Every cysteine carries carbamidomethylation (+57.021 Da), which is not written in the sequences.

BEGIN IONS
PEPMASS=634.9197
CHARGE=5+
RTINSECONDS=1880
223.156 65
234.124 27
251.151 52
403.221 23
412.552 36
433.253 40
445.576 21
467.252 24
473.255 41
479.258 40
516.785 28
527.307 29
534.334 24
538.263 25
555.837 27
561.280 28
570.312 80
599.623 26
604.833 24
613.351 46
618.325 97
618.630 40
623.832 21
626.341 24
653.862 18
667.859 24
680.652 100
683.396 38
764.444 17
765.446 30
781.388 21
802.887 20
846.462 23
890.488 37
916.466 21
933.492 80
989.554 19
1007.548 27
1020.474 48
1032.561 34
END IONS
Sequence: HIESAVAHRPHVTMDDGADVVSYLHSK(+43.01)R, 0.90
Formula: C135H212N44O43S
Matched intensity: 70%
Taxon: Candidatus Nitrospira
Peak assignments: 223.156 -> a2; 251.151 -> b2; 412.552 -> b11³⁺; 433.253 -> y3; 445.576 -> b12³⁺; 467.252 -> y7²⁺; 479.258 -> b13³⁺; 516.785 -> y8²⁺; 538.263 -> b5; 561.280 -> b15³⁺; 570.312 -> y4; 599.623 -> b16³⁺; 618.325 -> b11²⁺; 618.630 -> b17³⁺; 623.832 -> y10²⁺; 667.859 -> b12²⁺; 680.652 -> b19³⁺; 683.396 -> y5; 802.887 -> y14²⁺; 846.462 -> y6; 916.466 -> y7-NH3; 933.492 -> y7; 1020.474 -> b19²⁺; 1032.561 -> y8

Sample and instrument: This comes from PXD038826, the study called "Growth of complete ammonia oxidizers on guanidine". Taxonomy: Candidatus Nitrospira inopinata. Protein digestion was performed with trypsin. Mass spectrometer: Q Exactive HF. Fragmentation method: HCD.